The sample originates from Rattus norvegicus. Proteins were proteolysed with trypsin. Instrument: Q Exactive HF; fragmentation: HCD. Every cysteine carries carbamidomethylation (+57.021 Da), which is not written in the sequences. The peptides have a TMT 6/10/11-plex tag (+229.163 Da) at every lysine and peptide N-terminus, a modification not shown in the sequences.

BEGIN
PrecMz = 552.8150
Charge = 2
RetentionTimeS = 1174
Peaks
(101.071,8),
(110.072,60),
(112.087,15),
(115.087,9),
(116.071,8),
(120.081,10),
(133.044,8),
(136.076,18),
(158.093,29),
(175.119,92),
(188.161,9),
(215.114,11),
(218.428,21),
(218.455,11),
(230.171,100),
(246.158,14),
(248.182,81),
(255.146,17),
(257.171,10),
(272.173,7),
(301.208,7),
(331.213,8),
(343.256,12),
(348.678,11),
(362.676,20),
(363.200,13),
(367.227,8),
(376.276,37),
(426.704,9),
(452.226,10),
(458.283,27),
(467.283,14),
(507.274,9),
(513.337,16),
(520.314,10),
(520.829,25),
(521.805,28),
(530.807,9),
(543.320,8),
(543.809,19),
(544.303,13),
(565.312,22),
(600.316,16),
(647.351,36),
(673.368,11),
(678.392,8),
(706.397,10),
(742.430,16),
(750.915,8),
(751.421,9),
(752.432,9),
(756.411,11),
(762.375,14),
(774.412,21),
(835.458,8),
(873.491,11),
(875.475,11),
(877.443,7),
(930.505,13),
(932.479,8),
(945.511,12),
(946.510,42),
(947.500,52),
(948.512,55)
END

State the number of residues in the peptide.
Residue count: 9.

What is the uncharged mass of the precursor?
1103.615 Da = 2 × (m/z − 1.00728).

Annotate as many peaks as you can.
* 230.171 = whole tag
* 175.119 = y1
* 647.351 = y7
* 158.093 = y1-NH3
* 458.283 = b2
* 774.412 = b6
* 543.809 = parent-H2O++
* 112.087 = immonium R-NH3
* 762.375 = y8
* 930.505 = b8
* 544.303 = parent-NH3++
* 343.256 = b1
* 873.491 = b7
* 756.411 = b6-H2O
* 673.368 = b5
* 215.114 = y2-NH3
* 331.213 = y3

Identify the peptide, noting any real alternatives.
LDSAGTVGR
Reliability: almost certain

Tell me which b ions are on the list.
b1, b2, b5, b6, b7 and b8.

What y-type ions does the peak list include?
y1, y3, y7 and y8.

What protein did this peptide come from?
Protein Wnt (Wnt10a, D3ZRW5), residues 377 to 385.

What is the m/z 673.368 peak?
You are looking at b5 at m/z 673.368, which corresponds to the first 5 residues (LDSAG), charge 1+.